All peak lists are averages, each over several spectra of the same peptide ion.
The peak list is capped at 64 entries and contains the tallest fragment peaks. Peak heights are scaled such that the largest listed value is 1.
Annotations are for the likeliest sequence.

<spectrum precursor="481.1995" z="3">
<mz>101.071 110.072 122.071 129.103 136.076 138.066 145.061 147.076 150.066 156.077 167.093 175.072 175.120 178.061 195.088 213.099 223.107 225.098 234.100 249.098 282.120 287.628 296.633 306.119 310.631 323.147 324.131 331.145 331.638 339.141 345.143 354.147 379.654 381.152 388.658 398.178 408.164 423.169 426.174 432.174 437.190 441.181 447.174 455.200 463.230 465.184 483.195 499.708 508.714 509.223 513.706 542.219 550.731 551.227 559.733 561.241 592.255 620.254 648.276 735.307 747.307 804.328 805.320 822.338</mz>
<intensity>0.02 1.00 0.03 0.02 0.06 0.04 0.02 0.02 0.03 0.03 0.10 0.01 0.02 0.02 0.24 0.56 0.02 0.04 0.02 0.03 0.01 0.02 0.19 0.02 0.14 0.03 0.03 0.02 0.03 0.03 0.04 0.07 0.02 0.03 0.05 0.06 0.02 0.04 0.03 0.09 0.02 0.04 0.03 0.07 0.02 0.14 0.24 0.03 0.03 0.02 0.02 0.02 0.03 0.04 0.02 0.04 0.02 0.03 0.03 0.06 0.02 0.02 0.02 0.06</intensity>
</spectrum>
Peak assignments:
mz,ion
213.099,y2+
398.178,y4+
561.241,y5+
648.276,y6+
735.307,y7+
822.338,y8+
508.714,y10++
195.088,b2+
282.120,b3+
339.141,b4+
426.174,b5+
483.195,b6+
620.254,b7+
310.631,b7++
354.147,b8++
441.181,b10++
551.227,b12++
323.147,y3-H2O+
324.131,y3-NH3+
381.152,y4-NH3+
804.328,y8-H2O+
805.320,y8-NH3+
499.708,y10-H2O++
408.164,b5-H2O+
465.184,b6-H2O+
345.143,b8-H2O++
388.658,b9-H2O++
432.174,b10-H2O++
513.706,b11-H2O++
542.219,b12-H2O++
167.093,a2+
455.200,a6+
592.255,a7+
145.061,int. GS
147.076,int. SS-CO
175.072,int. SS
225.098,int. HS
101.071,imm. Q
110.072,imm. H
136.076,imm. Y
509.223,y10++ isotope
Matches:
1. HGSGSGHSSSYGQHG (secure, 99%)
Modified residues: none; Theoretical neutral mass: 1440.5767 Da; Bond coverage: 12 of 14; From protein: Hornerin (HRNR, Q86YZ3); Organism: Homo sapiens

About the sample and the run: Organism of origin: Homo sapiens. Frag. method: HCD.